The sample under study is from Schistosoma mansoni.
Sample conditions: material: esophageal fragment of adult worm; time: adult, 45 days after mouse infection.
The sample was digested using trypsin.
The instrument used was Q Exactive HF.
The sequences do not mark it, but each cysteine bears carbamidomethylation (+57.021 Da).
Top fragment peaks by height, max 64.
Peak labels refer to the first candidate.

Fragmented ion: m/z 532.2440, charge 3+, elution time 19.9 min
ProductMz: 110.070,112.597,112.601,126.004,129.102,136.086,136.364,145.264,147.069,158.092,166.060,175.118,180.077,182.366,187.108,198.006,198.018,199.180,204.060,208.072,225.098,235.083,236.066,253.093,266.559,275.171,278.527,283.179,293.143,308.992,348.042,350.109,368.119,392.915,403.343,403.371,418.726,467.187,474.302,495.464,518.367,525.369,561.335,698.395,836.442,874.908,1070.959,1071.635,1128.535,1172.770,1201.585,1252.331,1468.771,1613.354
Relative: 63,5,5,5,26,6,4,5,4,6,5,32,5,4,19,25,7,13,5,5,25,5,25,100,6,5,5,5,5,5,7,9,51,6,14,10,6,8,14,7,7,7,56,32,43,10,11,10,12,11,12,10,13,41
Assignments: y1 175.118 | y4 474.302 | y5 561.335 | y6 698.395 | y12 1128.535 | b2 253.093 | b3 368.119 | b4 467.187 | y1-NH3 158.092 | b2-H2O 235.083 | b3-H2O 350.109 | a2 225.098 | internal VS 187.108 | immonium H 110.070
Putative peptide: DHDVSGGGGDHSTVVR
Conf.: 90%
Next best: nothing close
Modified residues: none
Precursor error: -1.9 ppm
Bonds covered: 7 of 15
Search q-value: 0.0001
Protein match: Acetyl-CoA acetyltransferase, cytosolic (A0A5K4F2Y1)
Position in protein: 404-419
Neutral mass: 1593.710 Da
Order taken from the database: D1-H2, S5-D10, T13-V15